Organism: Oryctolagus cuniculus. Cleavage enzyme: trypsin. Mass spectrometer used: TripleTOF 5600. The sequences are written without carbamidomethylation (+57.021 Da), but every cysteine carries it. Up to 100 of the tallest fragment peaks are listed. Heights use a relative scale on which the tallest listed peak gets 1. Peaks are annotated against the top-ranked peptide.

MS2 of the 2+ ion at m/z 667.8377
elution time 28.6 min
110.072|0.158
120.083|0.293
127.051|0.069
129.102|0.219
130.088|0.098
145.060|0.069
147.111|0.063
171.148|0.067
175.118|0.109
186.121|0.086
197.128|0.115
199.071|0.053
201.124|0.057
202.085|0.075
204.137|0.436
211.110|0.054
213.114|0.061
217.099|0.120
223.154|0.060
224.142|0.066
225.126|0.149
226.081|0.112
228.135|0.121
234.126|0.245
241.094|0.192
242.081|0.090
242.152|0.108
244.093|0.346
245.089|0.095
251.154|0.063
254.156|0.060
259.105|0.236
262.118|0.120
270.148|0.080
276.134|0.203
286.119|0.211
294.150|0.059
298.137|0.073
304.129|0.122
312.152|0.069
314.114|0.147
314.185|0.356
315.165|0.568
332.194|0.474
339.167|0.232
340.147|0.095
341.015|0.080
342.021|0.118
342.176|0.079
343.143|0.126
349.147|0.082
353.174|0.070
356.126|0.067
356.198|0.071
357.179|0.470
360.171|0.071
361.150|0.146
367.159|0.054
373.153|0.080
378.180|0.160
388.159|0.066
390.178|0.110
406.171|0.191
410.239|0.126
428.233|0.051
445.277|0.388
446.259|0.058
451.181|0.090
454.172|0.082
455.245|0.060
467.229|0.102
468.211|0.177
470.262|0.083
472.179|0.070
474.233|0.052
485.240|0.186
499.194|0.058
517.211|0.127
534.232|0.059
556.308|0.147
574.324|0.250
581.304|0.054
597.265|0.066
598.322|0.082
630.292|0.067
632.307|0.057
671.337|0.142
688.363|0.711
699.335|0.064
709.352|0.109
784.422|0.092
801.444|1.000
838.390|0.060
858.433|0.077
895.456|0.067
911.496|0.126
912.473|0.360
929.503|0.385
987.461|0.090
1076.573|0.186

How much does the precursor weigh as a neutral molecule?
The neutral mass is 1333.661 Da, from (m/z − 1.00728) × 2.

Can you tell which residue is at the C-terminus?
Lysine [K].

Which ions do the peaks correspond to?
  801.444 y7
  688.363 y6
  315.165 y3-17
  332.194 y3
  357.179 internal-LNE
  204.137 y2
  445.277 y4
  929.503 y8
  912.473 y8-17
  314.185 y3-18
  244.093 internal-NE
  120.083 Imm-F
  574.324 y5
  259.105 b3
  339.167 internal-LNE-18
  129.102 y1-18
  276.134 internal-FQ
  241.094 b3-18
  406.171 b4
  1076.573 y9
  378.180 a4
  556.308 y5-18
  671.337 y6-17
  517.211 b5-17
  911.496 y8-18
  228.135 internal-LN
  262.118 internal-NF
  226.081 internal-NE-18
  390.178 internal-NFQ
  242.152 internal-QL
  130.088 y1-17
  784.422 y7-17
  242.081 b3-17
  470.262 internal-LNEL
  127.051 b2-18
  145.060 b2
  630.292 b6-17
  388.159 b4-18
  147.111 y1
  534.232 b5

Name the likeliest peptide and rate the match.
1. GSNFQLNELQGK	near certain